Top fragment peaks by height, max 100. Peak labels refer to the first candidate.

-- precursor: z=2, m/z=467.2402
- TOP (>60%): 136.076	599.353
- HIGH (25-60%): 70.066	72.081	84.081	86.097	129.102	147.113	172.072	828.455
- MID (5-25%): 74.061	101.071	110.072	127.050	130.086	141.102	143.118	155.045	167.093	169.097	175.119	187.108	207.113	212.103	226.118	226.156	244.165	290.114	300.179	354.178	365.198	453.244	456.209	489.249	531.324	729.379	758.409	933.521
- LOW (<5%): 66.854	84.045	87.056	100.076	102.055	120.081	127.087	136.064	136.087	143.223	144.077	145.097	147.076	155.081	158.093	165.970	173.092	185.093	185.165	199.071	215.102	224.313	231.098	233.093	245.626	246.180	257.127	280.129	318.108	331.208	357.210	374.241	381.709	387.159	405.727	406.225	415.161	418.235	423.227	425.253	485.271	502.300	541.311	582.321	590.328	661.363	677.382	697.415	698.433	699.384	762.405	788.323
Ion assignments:
| m/z | ion |
|---|---|
| 136.076 | imm. Y |
| 599.353 | y5 |
| 172.072 | b2 |
| 129.102 | y1-H2O |
| 70.066 | imm. P |
| 72.081 | imm. V |
| 147.113 | y1 |
| 84.081 | imm. K-NH3 |
| 354.178 | int. PQQ |
| 155.045 | b2-NH3 |
| 130.086 | y1-NH3 |
| 300.179 | y5 2+ |
| 226.118 | int. PQ |
| 453.244 | int. PQQV |
| 101.071 | imm. Q |
| 762.405 | y6 |
| 87.056 | imm. N |
| 84.045 | imm. Q-NH3 |
| 357.210 | y3-NH3 |
| 485.271 | y4-NH3 |
| 246.180 | y2 |
| 318.108 | b3-NH3 |
| 144.077 | a2 |
| 374.241 | y3 |
| 257.127 | int. QQ |
| 502.300 | y4 |
| 381.709 | y6 2+ |
| 582.321 | y5-NH3 |
| 415.161 | b4-NH3 |
Match: GNYPQQVK (probable)
Mods: none | Precursor mass error: -6.1 ppm | Matched intensity: 55% | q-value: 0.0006 | Neutral mass: 932.466 Da

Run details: Source organism: Verticillium dahliae JR2. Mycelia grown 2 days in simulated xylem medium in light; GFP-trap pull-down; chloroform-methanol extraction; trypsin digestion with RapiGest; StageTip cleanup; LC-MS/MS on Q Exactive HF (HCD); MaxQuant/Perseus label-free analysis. Sample conditions: strain: JR2; material: mycelium; medium: simulated xylem medium; time: 2 days; extract: GFP pull-down eluate. Proteolytic enzyme: trypsin. Mass spectrometer: Q Exactive HF. Note that fragments of known charge are reported as if singly charged.